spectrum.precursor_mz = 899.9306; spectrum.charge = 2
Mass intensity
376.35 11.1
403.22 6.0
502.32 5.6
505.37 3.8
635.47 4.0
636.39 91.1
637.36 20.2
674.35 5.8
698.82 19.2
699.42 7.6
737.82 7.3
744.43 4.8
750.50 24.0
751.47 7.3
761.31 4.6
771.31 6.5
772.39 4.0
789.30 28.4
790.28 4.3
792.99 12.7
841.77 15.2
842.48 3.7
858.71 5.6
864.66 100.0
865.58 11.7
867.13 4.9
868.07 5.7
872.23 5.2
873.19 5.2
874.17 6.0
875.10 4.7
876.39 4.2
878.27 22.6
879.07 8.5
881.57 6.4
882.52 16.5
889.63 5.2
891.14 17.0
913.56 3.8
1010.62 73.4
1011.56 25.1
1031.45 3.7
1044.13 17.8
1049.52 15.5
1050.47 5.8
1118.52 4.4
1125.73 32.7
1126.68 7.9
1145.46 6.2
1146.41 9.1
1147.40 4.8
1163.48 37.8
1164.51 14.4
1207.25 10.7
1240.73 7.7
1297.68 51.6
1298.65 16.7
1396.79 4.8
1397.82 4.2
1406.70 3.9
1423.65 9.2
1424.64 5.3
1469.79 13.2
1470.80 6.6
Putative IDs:
1) VDGMVGDDPYNPYK(+229.16), very high
Chemical formula: C77[13C]4H120N17[15N]O26S
Monoisotopic mass: 1797.8446 Da
Error: +1.1 ppm
Backbone bonds with an ion: 10 of 13
Neutral mass: 1797.847 Da
Stretches of unproven order: V1-D2, G3-M4, P12-Y13
Labelled peaks: y3 (636.39); y6 (1010.62); y9 (1297.68); b11 (1163.48); y7 (1125.73); b8 (789.30); y6 isotope (1011.56); y4 (750.50); y3 isotope (637.36); y10++ (698.82); prec-H2O++ (891.14); y9 isotope (1298.65); b10 (1049.52); b11 isotope (1164.51); y12++ (792.99); y1 (376.35); b13 (1423.65); b11-NH3 (1146.41); y7 isotope (1126.68); y8 (1240.73); y4 isotope (751.47); b8-H2O (771.31); b11-H2O (1145.46); b4 (403.22); b10 isotope (1050.47); b7 (674.35); b5 (502.32); b13 isotope (1424.64); y10 (1396.79); b11-NH3 isotope (1147.40); b8 isotope (790.28); y10 isotope (1397.82); b13-NH3 (1406.70); y5 (913.56); b10-H2O (1031.45)

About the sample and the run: In terms of species, the sample is from Homo sapiens. Sample conditions: material: GFP-trap pulldown from cultured cells; treatment: GFP-trap pull-down; method: TMT 10plex, high-pH fractionated, SPS-MS3, Proteome Discoverer result file. Protease used: trypsin. Fragmentation used: CID. Fragment m/z values are accurate only to about 0.5.